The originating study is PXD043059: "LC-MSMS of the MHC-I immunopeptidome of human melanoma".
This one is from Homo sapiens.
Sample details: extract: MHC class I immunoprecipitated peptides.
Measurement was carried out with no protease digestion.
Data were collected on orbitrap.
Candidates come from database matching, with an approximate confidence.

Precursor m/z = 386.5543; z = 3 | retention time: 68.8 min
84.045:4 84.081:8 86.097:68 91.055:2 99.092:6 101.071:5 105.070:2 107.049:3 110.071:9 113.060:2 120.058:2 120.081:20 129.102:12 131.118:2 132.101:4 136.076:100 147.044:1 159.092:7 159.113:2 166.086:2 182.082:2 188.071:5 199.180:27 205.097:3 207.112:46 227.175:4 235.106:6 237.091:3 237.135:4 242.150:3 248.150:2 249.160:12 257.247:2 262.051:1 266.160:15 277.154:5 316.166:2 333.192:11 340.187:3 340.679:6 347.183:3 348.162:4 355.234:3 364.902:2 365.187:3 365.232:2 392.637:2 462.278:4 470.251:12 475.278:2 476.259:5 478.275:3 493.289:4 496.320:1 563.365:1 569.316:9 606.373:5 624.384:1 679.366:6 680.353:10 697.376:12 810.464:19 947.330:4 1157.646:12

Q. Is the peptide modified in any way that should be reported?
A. No, none.

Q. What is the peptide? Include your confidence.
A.
1. AYLIQVHKW | 99%

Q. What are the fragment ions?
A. 205.10 y1+, 333.19 y2+, 470.25 y3+, 569.32 y4+, 697.38 y5+, 810.46 y6+, 462.28 y7++, 235.11 b2+, 316.17 y2-NH3+, 680.35 y5-NH3+, 340.68 y5-NH3++, 207.11 a2+, 1157.65 precursor+, 199.18 int(LI-CO), 227.18 int(LI), 237.14 int(VH), 242.15 int(IQ), 249.16 int(YL-CO), 266.16 int(HK), 277.15 int(YL), 355.23 int(LIQ), 365.23 int(VHK), 478.28 int(IQVH), 493.29 int(QVHK), 84.05 immonium Q-NH3, 84.08 immonium K-NH3, 86.10 immonium L/I, 101.07 immonium Q, 110.07 immonium H, 136.08 immonium Y, 159.09 immonium W

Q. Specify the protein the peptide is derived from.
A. Phosphatidylglycerophosphatase and protein-tyrosine phosphatase 1 (PTPMT1, Q8WUK0), residues 145 to 153.

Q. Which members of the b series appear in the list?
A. b2.